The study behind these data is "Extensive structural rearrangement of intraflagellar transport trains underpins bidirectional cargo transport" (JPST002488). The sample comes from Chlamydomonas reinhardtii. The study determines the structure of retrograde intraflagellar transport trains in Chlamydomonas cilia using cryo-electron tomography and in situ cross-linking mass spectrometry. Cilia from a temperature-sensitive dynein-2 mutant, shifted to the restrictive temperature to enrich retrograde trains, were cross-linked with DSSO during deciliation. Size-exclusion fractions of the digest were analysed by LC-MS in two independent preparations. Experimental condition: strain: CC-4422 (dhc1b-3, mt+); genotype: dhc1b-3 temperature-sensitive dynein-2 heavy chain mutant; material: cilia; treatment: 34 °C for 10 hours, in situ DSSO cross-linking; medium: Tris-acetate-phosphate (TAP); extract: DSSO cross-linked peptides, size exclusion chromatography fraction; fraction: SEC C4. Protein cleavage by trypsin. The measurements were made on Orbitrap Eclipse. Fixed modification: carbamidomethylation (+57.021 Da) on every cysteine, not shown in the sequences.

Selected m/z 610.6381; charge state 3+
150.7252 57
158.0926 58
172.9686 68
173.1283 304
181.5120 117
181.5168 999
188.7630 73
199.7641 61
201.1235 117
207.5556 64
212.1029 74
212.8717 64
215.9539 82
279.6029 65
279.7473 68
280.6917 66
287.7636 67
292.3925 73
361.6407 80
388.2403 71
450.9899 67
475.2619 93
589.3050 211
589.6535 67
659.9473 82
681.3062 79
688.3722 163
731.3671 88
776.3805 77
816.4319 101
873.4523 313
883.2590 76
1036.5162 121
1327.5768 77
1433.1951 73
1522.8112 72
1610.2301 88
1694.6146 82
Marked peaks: 475.2619 is y4, 589.3050 is y5, 688.3722 is y6, 816.4319 is y7, 873.4523 is y8, 1036.5162 is y9, 201.1235 is b2, 681.3062 is b6, 158.0926 is y1-NH3, 776.3805 is b7-H2O, 173.1283 is a2
Peptide: SISTYELYGQVNQATR - 99%
Chemical formula: C79H124N22O28 | Error: -1.7 ppm | Precursor neutral mass: 1828.892 Da | Order not shown by the fragments: S1-I2, S3-E6, Q13-R16